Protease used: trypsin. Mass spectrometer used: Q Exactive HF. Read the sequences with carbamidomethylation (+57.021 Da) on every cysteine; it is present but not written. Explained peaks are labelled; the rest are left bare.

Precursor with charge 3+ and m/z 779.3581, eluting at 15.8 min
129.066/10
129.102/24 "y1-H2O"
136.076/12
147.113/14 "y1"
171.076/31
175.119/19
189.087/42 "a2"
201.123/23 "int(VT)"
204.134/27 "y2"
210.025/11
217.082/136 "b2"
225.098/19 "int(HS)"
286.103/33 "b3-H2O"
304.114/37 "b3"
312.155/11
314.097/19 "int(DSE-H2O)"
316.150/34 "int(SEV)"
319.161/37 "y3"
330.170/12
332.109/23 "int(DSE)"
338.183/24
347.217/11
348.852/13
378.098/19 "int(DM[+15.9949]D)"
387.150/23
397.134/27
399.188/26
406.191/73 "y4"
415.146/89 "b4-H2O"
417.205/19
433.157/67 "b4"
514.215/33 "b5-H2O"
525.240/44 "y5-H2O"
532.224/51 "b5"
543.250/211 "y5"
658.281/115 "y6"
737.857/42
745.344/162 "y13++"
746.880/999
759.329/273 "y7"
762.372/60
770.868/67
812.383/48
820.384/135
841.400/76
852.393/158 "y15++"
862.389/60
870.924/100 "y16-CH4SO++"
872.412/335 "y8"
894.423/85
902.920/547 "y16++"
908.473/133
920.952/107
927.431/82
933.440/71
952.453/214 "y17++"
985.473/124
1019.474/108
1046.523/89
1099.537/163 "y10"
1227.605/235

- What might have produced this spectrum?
  1. TDSEVTVDM[+15.9949]DKNILTDHSN[+0.9840]GK - 98%